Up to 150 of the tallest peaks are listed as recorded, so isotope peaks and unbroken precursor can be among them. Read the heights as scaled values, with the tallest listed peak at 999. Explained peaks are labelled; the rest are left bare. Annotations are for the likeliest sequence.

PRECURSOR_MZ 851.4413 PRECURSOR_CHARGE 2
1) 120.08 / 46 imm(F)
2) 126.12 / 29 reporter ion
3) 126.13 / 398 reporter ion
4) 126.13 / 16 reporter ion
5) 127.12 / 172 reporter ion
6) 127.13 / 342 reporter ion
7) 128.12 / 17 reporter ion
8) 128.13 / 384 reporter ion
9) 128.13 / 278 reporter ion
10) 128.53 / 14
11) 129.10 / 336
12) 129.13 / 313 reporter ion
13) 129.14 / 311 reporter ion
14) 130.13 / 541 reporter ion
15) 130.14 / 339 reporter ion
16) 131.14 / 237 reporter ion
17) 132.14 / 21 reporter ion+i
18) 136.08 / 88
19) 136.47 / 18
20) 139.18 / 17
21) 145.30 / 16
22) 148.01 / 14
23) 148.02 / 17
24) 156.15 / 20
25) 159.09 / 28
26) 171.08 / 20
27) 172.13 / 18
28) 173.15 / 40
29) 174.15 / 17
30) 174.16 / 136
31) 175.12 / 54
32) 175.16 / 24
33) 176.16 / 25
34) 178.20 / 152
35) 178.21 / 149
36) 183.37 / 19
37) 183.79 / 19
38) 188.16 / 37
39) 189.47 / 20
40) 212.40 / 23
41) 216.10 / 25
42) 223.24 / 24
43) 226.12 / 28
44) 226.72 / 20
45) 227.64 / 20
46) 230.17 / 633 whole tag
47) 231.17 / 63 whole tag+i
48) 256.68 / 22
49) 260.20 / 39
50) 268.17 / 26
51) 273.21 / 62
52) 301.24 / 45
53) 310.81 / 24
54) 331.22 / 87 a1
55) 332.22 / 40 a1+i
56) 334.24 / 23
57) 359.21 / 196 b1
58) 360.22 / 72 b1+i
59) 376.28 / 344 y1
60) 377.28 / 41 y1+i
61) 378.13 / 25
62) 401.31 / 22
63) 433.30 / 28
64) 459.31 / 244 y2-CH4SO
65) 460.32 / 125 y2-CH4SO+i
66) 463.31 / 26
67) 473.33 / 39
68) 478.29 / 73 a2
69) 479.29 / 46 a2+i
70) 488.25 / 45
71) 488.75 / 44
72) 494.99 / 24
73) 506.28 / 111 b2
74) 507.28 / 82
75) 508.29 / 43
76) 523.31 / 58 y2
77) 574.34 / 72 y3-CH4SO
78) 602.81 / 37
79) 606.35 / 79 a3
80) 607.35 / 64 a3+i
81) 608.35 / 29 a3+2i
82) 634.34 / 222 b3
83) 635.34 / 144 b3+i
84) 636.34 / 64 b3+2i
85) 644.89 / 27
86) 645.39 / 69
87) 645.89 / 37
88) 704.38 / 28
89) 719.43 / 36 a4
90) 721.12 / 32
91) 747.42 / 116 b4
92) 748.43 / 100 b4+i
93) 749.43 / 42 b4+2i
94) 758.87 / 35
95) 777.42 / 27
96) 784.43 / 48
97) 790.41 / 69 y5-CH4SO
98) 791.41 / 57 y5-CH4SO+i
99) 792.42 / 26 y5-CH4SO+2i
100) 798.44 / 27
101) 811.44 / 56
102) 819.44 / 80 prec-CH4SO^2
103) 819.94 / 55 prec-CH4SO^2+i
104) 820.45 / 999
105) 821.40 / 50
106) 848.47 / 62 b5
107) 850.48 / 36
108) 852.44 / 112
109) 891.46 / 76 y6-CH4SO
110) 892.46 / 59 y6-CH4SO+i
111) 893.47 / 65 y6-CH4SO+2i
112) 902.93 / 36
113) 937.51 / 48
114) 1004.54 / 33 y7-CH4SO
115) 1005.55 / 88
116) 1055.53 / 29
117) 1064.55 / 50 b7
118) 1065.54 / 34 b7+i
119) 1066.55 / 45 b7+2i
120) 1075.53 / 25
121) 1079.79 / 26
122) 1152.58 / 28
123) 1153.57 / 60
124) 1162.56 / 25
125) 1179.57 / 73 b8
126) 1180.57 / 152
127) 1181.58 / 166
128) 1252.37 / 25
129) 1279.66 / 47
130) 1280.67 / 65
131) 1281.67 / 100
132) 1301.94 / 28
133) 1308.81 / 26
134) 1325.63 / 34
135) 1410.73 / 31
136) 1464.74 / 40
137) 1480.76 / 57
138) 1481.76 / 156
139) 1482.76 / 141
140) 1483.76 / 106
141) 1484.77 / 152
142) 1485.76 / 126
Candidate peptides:
1. (tmt)-EFQLTSEDM(ox)K(tmt), 99%
Modified residues: a TMT 6/10/11-plex tag on the N-terminus, oxidation on M9 and a TMT 6/10/11-plex tag on K10; Theoretical neutral mass: 1700.8697 Da; Precursor mass error: -1.0 ppm; Share of listed intensity explained: 57%; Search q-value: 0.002; Taxon: Mus musculus; Neutral mass: 1700.868 Da; Residues whose order the peaks leave open: S6-E7

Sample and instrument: In terms of species, the sample is from Mus musculus. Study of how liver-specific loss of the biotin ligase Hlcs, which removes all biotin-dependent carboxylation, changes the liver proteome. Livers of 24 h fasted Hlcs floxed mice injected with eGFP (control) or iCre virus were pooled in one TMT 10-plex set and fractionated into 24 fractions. The sample: run type: fraction series; material: liver; genotype: Hlcs floxed; time: 24 h fasted; tmt mix: eGFP-injected control and iCre-injected Hlcs liver knockout; fraction: 15. The digestion used trypsin. Which instrument and fragmentation? Orbitrap Fusion Lumos and HCD.